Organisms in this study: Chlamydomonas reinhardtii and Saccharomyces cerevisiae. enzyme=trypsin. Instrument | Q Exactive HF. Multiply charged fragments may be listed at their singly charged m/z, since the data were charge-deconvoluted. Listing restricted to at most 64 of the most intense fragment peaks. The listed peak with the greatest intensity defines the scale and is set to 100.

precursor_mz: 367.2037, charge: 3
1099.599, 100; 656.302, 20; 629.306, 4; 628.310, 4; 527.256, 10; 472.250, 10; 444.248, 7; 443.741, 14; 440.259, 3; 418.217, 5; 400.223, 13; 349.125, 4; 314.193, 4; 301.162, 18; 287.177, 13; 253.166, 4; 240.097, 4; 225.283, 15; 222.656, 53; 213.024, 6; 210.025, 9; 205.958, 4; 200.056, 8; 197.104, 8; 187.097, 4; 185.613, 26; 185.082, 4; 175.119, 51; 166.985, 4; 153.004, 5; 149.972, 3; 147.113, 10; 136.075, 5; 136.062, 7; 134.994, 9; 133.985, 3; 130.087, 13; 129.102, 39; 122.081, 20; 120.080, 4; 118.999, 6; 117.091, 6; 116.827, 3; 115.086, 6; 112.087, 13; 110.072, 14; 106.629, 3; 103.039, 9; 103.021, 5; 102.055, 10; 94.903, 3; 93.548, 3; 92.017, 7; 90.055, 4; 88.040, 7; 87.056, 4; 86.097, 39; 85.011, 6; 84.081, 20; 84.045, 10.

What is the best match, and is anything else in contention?
GRSPEEIRR
Chance of being right: 99%

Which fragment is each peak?
| m/z | ion |
|---|---|
| 84.045 | imm. E-H2O |
| 86.097 | imm. L/I |
| 102.055 | imm. E |
| 112.087 | imm. R-NH3 |
| 175.119 | y1 |
| 197.104 | b2-NH3 |
| 222.656 | y3 2+ |
| 287.177 | y4 2+ |
| 301.162 | b3 |
| 314.193 | y2-NH3 |
| 400.223 | y6 2+ |
| 443.741 | y7 2+ |
| 527.256 | b5 |
| 628.310 | a6 |
| 656.302 | b6 |
| 1099.599 | precursor |

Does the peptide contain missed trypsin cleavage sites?
The missed-cleavage count is 2, with no cut after R2 and R8.

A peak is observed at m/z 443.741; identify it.
The annotation at m/z 443.741 is y7 2+, which stands for the last 7 residues (SPEEIRR), charge 2+.

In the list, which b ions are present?
b3, b5 and b6.